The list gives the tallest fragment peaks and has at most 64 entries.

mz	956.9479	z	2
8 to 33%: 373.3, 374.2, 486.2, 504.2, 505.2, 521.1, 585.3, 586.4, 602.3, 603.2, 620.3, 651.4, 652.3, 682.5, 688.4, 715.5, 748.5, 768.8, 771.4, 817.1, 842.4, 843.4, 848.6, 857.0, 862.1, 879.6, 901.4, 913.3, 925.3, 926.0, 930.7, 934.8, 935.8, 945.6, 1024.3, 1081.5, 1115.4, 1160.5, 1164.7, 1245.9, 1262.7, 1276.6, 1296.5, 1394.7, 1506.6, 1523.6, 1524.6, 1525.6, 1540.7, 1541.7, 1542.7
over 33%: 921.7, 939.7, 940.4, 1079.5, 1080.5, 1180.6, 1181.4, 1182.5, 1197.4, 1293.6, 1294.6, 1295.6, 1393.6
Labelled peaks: y3 (373.3), y5 (651.4), y9 (1079.5), y10 (1180.6), y11 (1293.6), b4 (374.2), b5 (521.1), b6 (620.3), b12 (1262.7), b14 (1540.7), y4-H2O (486.2), b6-H2O (602.3), b6-NH3 (603.2), b14-NH3 (1523.6), b5-NH3 or y4 (504.2)
Ranked matches:
1) SNGDFVLTNSNLM[+15.9949]MPTR | low, 60%
2) SNGDFVLTNSNLMM[+15.9949]PTR | low, 40%
Positional isomers that this scan does not fully resolve.
From protein: fructose-bisphosphatase (KP509_15G024400, A0A8T2T5I1); Residues: 259-275; Observed mass: 1911.881 Da

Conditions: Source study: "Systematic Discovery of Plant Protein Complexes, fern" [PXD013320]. The sample comes from Ceratopteris richardii. Sample conditions: run type: fraction series; material: frond extract; extract: native extract, size exclusion chromatography. Proteins were proteolysed with trypsin. Data acquired on Orbitrap Fusion. Low-resolution MS/MS; allow 0.5 m/z on fragment masses.